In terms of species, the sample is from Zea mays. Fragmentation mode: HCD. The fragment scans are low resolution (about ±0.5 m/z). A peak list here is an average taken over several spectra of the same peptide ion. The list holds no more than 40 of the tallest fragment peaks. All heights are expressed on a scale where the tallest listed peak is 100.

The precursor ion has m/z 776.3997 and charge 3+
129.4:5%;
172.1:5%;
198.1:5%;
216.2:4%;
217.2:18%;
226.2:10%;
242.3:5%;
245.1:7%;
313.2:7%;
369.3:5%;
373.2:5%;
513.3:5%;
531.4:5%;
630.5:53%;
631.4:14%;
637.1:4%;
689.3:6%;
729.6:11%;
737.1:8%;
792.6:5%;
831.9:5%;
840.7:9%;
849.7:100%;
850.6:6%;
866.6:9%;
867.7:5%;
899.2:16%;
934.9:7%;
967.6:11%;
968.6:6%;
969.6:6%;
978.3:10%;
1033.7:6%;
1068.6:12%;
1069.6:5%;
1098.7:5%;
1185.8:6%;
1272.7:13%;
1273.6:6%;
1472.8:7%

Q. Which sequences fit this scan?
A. {"MLQSAVPQSLSSMTHVPASLSR": 0.99}

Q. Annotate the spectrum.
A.
| m/z | ion |
|---|---|
| 217.2 | a2 |
| 373.2 | b3 |
| 513.3 | b5-H2O |
| 531.4 | b5 |
| 630.5 | y6 or b6 |
| 637.1 | y12^2 |
| 729.6 | y7 |
| 737.1 | y14^2 |
| 840.7 | b16-H2O^2 or y16-H2O^2 |
| 849.7 | y16^2 or b16^2 |
| 866.6 | y8 |
| 867.7 | y8 iso1 |
| 899.2 | y17^2 |
| 934.9 | y18^2 |
| 967.6 | y9 |
| 968.6 | y9 iso1 |
| 978.3 | y19^2 |
| 1185.8 | y11 |
| 1272.7 | y12 |
| 1273.6 | y12 iso1 |
| 1472.8 | y14 |